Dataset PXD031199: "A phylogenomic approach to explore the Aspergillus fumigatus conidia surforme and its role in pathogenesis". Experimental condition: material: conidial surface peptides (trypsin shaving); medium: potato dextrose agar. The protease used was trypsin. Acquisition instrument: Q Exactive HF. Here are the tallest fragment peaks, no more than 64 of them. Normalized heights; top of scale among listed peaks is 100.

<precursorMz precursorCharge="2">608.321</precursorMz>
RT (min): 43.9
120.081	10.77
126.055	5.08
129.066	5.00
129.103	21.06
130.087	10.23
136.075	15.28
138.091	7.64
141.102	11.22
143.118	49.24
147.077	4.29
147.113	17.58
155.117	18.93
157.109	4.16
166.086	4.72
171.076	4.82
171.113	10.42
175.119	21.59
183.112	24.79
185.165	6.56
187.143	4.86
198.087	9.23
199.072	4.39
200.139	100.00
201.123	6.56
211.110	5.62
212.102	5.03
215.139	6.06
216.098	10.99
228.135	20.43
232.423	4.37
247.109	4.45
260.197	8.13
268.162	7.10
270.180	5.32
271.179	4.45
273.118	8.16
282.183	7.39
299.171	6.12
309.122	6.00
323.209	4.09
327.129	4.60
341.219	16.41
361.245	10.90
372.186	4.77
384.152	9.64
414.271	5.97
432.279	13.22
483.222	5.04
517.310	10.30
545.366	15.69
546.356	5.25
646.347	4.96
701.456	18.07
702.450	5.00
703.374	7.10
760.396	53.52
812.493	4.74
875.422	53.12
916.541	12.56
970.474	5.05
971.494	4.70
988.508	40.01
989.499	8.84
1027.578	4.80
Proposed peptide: NLLDGGEQTLR
Estimated confidence: 99%
Runners-up: none close
Chemical formula: C50H86N16O19 | Share of listed intensity explained: 44% | Neutral mass: 1214.627 Da | Peptide ends: one end was not made by the enzyme
Fragment ions: 157.109 (y1-H2O) | 175.119 (y1) | 187.143 (int TL-CO) | 200.139 (a2) | 211.110 (b2-NH3) | 215.139 (int TL) | 228.135 (b2) | 271.179 (y2-NH3) | 323.209 (b3-H2O) | 341.219 (b3) | 372.186 (y7-NH3++) | 517.310 (y4) | 646.347 (y5) | 703.374 (y6) | 760.396 (y7) | 875.422 (y8) | 988.508 (y9)